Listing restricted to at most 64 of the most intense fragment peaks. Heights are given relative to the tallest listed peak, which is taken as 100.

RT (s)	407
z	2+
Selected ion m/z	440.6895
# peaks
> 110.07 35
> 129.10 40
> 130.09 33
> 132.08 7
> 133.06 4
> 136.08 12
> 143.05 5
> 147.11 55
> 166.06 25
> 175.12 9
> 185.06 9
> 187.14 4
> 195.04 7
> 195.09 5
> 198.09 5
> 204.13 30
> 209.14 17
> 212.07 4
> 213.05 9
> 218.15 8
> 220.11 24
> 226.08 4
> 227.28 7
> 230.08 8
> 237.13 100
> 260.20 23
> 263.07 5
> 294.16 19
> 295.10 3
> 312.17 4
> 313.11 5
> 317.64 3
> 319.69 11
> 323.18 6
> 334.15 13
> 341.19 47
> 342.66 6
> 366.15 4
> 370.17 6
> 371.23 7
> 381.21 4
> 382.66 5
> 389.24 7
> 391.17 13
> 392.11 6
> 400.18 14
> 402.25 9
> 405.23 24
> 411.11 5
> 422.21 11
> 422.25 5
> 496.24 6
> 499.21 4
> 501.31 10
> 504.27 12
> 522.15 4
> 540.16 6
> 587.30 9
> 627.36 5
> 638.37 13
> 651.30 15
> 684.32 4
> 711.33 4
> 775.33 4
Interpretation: DNM[+15.9949]DELK
How sure: 0.99
Could also be: nothing close
Elemental formula: C34H57N9O16S | Mass error: +0.1 ppm | Share of listed intensity explained: 28% | Bond coverage: 5 of 6 | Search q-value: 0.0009 | Measured neutral mass: 879.364 Da | Residues the ladder does not order: D1-N2
What each peak is: 147.11 = y1 +K, 260.20 = y2 +L, 389.24 = y3 +E, 504.27 = y4 +D, 651.30 = y5 +M[+15.9949], 230.08 = b2 +DN, 129.10 = y1-18, 130.09 = y1-17, 371.23 = y3-18, 587.30 = y5-64, 317.64 = y5-17(2+), 212.07 = b2-18, 213.05 = b2-17, 313.11 = b3-64, 392.11 = internal M[+15.9949]DE

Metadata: The enzyme used for digestion was trypsin. Fragmentation method: HCD.